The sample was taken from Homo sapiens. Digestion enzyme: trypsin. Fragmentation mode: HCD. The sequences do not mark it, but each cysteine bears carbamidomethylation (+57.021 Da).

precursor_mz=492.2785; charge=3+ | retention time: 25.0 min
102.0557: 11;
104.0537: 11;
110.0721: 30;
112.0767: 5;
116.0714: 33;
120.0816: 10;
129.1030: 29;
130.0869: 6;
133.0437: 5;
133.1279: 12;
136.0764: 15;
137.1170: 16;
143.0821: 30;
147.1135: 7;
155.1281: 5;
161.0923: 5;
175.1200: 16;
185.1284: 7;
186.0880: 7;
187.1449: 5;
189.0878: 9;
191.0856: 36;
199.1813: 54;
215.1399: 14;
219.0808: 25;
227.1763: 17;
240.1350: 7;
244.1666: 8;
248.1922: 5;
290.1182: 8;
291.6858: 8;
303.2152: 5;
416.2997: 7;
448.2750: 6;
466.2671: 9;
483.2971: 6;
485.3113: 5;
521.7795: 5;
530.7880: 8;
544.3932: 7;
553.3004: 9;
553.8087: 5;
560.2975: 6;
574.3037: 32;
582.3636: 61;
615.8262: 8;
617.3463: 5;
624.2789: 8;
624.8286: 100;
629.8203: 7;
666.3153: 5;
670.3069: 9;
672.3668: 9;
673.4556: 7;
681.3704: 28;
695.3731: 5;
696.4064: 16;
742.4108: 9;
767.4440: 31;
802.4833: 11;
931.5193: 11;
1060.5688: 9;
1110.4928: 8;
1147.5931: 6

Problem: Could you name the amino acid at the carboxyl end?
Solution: The residue is arginine (R).

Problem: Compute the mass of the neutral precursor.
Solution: 1473.814 Da = 3 × (m/z − 1.00728).

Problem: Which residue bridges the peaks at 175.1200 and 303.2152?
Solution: The distance between the peaks is 128.0952, which fits the residue mass of lysine (K), 128.0950.

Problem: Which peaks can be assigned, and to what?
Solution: immonium E = 102.06, y1 = 175.12, a2 = 199.18, b2 = 227.18, y2 = 303.22, y3 = 416.30, y7 2+ = 466.27, y8-H2O 2+ = 521.78, y8 2+ = 530.79, y4 = 544.39, y9 2+ = 574.30, y10-H2O 2+ = 615.83, y10 2+ = 624.83, y11-H2O 2+ = 672.37, y11 2+ = 681.37, y6 = 802.48, y7 = 931.52, y8 = 1060.57, y9 = 1147.59

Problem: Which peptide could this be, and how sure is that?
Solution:
1) ILTSEEEEKLKR	secure

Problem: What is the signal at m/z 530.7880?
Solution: The ion y8 2+ accounts for m/z 530.7880: the last 8 residues (EEEEKLKR), charge 2+.

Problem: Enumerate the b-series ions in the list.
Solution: b2.

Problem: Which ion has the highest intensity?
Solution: mz=624.8286; ion=y10 2+; description=the last 10 residues (TSEEEEKLKR), charge 2+